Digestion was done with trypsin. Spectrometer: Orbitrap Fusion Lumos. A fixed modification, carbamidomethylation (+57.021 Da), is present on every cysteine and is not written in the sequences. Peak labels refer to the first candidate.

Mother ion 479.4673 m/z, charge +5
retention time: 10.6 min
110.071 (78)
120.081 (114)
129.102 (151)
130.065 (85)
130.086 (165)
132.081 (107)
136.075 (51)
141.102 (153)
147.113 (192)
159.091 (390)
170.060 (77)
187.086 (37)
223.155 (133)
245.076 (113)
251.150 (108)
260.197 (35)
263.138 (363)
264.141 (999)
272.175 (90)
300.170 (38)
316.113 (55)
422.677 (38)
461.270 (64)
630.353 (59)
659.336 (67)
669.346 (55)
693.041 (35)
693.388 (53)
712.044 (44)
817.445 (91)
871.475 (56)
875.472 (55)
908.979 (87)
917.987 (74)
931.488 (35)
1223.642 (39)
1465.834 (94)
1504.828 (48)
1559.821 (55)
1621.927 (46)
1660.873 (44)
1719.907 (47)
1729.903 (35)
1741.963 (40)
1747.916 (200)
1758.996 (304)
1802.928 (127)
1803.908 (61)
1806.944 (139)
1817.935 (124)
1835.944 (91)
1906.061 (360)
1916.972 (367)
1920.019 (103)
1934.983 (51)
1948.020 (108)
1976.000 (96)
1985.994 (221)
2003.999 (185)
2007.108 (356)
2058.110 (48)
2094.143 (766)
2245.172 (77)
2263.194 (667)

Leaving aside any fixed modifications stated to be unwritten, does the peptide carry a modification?
None.

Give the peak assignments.
imm(H) 110.07 | imm(F) 120.08 | y1-H2O+ 129.10 | y1-NH3+ 130.09 | y1+ 147.11 | imm(W) 159.09 | y2+ 260.20 | a2+ 272.18 | b2+ 300.17 | y4+ 461.27 | b18+++ 712.04 | y13+ 1465.83 | y14+ 1621.93 | y15-NH3+ 1741.96 | y15+ 1759.00 | y16+ 1906.06 | y17+ 2007.11 | y18+ 2094.14 | y19-NH3+ 2263.19

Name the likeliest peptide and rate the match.
LWSTFHRPELVRPALENSLK
Reliability: 0.95
Alternative assignments: none

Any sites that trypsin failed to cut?
Zero.

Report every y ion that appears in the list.
y1, y2, y4, y13, y14, y15, y16, y17 and y18.